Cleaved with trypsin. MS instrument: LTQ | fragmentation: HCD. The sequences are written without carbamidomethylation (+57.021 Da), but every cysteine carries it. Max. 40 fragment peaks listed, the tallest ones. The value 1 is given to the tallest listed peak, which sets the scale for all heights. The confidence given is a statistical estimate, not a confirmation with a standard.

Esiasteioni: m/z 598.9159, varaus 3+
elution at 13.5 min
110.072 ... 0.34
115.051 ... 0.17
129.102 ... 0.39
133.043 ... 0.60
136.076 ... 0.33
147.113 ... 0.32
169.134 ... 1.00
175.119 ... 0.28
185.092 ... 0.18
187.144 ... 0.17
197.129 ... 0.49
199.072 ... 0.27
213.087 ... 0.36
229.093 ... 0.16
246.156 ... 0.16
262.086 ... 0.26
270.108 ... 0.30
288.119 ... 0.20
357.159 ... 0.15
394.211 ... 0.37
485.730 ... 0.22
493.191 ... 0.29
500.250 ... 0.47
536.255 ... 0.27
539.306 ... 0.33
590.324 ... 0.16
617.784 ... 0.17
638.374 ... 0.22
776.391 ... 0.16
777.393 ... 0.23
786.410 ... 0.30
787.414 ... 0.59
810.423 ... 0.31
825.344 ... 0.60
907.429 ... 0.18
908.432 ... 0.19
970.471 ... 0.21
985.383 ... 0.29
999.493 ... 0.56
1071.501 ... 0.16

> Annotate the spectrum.
110.072	immonium H
115.051	b2
133.043	immonium C(cam)
136.076	immonium Y
175.119	y1
229.093	b3
246.156	y2
485.730	y9(2+)
536.255	y10(2+)
539.306	y5
617.784	y11(2+)
638.374	y6
810.423	y8
1071.501	y10

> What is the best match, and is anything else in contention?
GGNDGCYTCGDVGHVAR (0.99)

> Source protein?
Cold shock protein 1 (CSP1, O65639), residues 161 to 177.

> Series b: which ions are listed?
b2 and b3.

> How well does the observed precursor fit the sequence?
Computed m/z 598.9143, giving +2.7 ppm error.

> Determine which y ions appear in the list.
y1, y2, y5, y6, y8, y9, y10 and y11.